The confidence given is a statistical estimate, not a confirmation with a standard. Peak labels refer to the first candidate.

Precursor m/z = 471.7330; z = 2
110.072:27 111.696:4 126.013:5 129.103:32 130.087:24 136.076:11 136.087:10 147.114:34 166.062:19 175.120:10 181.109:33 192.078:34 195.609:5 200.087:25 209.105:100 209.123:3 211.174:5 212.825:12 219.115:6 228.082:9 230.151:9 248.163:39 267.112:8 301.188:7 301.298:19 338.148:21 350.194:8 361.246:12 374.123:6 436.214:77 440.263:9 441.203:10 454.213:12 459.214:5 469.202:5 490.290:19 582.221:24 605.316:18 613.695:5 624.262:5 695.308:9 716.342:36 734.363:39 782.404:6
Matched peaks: 147.114 = y1 +K, 248.163 = y2 +T, 361.246 = y3 +I, 490.290 = y4 +E, 605.316 = y5 +N[Deamidated], 734.363 = y6 +E, 436.214 = y7^2+ +H, 209.105 = b2 +AH, 338.148 = b3 +E, 582.221 = b5 +N[Deamidated]E, 695.308 = b6 +I, 129.103 = y1-H2O, 130.087 = y1-NH3, 230.151 = y2-H2O, 716.342 = y6-H2O, 181.109 = a2, 267.112 = internal HE, 374.123 = internal EN[Deamidated]E, 459.214 = internal N[Deamidated]EIT, 110.072 = immonium H
Candidate: AHEN[Deamidated]EITK
Probability: 99%
Could also be: none in contention
Elemental formula: C39H63N11O16
Monoisotopic mass: 941.4454 Da
Precursor mass error: +6.4 ppm
Matched intensity: 70%
Cleavages seen: 7 of 7
Protein match: Decorin (DCN, P07585)
Species: Homo sapiens

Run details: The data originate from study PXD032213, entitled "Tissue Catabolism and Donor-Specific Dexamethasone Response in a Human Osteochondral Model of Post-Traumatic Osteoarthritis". Sample organism: Homo sapiens. The sample: material: explant culture medium; clinical group: normal (Collins grade 0-1); treatment: mechanical injury + TNF-alpha/IL-6/sIL-6R; dose: 60% strain impact; 25 ng/mL TNF-alpha + 50 ng/mL IL-6 + 250 ng/mL sIL-6R; time: pooled medium days 3-21; medium: low-glucose phenol red-free DMEM. Proteolytic enzyme: trypsin. The instrument was Q Exactive HF-X, and the fragmentation method was HCD.